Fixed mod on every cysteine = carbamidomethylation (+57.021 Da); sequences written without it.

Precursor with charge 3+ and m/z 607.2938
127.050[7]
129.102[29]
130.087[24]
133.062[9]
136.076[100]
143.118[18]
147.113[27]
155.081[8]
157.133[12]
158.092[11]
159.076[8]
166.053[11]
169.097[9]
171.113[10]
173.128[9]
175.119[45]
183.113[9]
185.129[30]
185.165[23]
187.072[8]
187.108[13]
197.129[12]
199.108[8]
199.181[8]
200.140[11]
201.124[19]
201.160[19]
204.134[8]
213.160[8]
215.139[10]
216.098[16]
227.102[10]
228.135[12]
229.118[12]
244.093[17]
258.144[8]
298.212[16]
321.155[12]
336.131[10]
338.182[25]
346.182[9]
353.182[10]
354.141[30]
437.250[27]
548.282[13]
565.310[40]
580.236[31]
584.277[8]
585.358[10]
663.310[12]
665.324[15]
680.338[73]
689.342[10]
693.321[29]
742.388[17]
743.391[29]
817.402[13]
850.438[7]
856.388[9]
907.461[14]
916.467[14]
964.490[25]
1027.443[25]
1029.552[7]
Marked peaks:
175.119,y1
338.182,y2
437.250,y3
565.310,y4
680.338,y5
850.438,y7
907.461,y8
964.490,y9
354.141,b3
580.236,b5
693.321,b6
856.388,b7
1027.443,b10
158.092,y1-17
321.155,y2-17
548.282,y4-17
663.310,y5-17
336.131,b3-18
665.324,a6
143.118,internal-GL-28
171.113,internal-GL
199.108,internal-PE-28
200.140,internal-QV-28
201.124,internal-LD-28
216.098,internal-DQ-28
227.102,internal-PE
228.135,internal-QV
229.118,internal-LD
244.093,internal-DQ
136.076,imm Y
Proposed peptides: {"SEHPEIYGGGLDQVYR": "99%"}
Mods: none
Formula: C80H118N22O27
Precursor error: +3.2 ppm
Bond coverage: 12 of 15
Source protein: Putative carbonic anhydrase 3 (cah-3, Q27504)
Residues: 71-86
Protein's organism: Caenorhabditis elegans
Neutral mass: 1818.860 Da
Probable co-eluting peptide: LALVQAENDIK (2+), giving y1 147.113, b2 185.129, b3 298.212, y6 689.342, y7 817.402, y9 1029.552

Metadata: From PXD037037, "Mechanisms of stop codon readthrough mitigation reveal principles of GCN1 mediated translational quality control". The study's record names Caenorhabditis elegans and Homo sapiens. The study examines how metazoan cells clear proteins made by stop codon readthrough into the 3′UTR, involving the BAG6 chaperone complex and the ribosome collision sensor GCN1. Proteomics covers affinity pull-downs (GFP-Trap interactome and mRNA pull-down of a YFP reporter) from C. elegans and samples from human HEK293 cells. Protein digestion was performed with trypsin. Precursors were fragmented using HCD; instrument: Q Exactive HF.